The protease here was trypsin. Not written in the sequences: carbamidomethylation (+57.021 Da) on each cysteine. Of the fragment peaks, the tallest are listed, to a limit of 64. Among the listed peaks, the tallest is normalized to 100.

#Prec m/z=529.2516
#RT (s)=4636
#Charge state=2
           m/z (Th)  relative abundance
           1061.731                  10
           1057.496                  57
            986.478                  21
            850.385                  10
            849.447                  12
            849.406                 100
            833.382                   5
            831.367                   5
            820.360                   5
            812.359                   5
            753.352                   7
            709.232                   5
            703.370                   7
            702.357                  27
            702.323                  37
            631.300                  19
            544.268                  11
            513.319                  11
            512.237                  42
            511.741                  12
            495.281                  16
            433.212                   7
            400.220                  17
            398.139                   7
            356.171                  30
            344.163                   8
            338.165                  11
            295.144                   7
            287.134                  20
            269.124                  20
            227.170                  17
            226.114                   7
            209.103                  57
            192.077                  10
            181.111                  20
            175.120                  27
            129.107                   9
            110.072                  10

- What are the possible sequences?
  AHFASTMHR
Assignment confidence: high

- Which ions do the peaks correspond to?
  {"110.07": "imm. H", "175.12": "y1", "181.11": "a2", "209.10": "b2", "338.17": "b3-H2O", "356.17": "b3", "544.27": "y4", "631.30": "y5", "702.32": "y6", "849.41": "y7", "986.48": "y8", "1057.50": "prec"}

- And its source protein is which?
  Outer membrane protein (BB432_03445, A0AAX0RHU7, Helicobacter pylori), residues 416 to 424; number of other genes with the same peptide: 30.